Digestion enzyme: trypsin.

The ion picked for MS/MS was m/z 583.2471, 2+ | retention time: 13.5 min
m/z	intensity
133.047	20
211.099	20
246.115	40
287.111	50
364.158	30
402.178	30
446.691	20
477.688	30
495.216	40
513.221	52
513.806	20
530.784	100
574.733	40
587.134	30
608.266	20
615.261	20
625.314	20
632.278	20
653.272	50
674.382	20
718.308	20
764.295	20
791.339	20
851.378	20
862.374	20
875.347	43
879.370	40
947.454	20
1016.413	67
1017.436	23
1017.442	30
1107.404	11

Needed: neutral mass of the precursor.
Using (m/z − 1.00728) × 2, the mass is 1164.480 Da.

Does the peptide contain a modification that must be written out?
Yes. Present: carbamidomethylation on C1.

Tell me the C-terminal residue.
Methionine (M)

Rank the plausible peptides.
C[+57.0215]LQNHPEHM [95%]

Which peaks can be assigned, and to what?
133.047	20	n/a
211.099	20	n/a
246.115	40	n/a
287.111	50	y2
364.158	30	internal HPE
402.178	30	b3
446.691	20	y7^2
477.688	30	n/a
495.216	40	n/a
513.221	52	y4
513.806	20	n/a
530.784	100	n/a
574.733	40	precursor-NH3^2
587.134	30	n/a
608.266	20	n/a
615.261	20	n/a
625.314	20	n/a
632.278	20	n/a
653.272	50	b5
674.382	20	n/a
718.308	20	n/a
764.295	20	y6
791.339	20	n/a
851.378	20	a7
862.374	20	n/a
875.347	43	y7-NH3
879.370	40	b7
947.454	20	n/a
1016.413	67	b8
1017.436	23	n/a
1017.442	30	n/a
1107.404	11	n/a

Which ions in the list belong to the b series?
b3, b5, b7 and b8.

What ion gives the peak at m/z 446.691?
The signal at m/z 446.691 corresponds to y7^2, namely the last 7 residues (QNHPEHM), charge 2+.